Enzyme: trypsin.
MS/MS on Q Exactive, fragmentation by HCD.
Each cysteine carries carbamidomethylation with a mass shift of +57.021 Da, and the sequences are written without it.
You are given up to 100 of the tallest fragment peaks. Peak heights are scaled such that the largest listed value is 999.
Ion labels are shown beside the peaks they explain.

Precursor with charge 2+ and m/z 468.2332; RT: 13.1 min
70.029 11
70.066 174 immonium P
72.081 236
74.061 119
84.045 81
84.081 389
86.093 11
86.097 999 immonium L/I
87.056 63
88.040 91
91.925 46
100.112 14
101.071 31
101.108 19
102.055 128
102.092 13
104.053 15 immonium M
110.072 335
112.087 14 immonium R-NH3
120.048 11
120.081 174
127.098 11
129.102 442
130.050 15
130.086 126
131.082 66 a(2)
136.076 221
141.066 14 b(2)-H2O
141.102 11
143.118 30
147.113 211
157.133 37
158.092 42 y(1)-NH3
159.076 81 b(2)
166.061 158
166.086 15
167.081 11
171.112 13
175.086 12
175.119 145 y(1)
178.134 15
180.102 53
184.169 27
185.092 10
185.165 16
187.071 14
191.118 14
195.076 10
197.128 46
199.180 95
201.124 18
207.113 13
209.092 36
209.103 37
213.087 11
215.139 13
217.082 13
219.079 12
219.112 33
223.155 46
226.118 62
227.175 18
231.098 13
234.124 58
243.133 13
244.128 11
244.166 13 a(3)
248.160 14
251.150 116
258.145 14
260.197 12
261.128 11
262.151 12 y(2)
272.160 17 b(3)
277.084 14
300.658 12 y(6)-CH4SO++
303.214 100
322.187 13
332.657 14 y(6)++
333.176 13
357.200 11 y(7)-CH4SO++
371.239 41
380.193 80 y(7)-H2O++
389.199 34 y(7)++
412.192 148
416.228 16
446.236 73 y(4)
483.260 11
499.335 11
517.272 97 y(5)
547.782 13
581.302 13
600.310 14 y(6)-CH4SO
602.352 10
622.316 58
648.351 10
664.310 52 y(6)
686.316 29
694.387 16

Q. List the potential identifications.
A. {"SALM(+15.99)APSSR": "98%"}

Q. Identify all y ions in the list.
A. y1, y2, y4, y5, y6 and y7.

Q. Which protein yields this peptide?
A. Nitroreductase (Cthe_0579, A3DCY6, Acetivibrio thermocellus), residues 31 to 39.

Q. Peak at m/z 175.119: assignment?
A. For m/z 175.119, the assignment is y(1): the last residue (R), charge 1+.